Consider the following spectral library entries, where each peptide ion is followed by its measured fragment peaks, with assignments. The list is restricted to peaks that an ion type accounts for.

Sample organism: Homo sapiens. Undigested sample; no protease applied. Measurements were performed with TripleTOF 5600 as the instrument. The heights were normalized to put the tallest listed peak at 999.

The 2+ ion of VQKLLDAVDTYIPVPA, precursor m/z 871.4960
1741.976=61 precursor
1359.749=131 b12
1341.802=38 b12-H2O
1246.666=68 b11
1228.677=36 b11-H2O
1218.683=78 a11
1083.598=79 b10
1065.596=49 b10-H2O
982.590=54 b9
867.519=51 b8
768.476=44 b7
582.412=82 b5
493.226=39 internal-DTYI
469.318=98 b4
451.305=65 b4-H2O
383.232=89 y4
356.246=44 b3
316.158=39 internal-VDT
228.129=39 b2
187.110=999 y2
Conf.: 0.99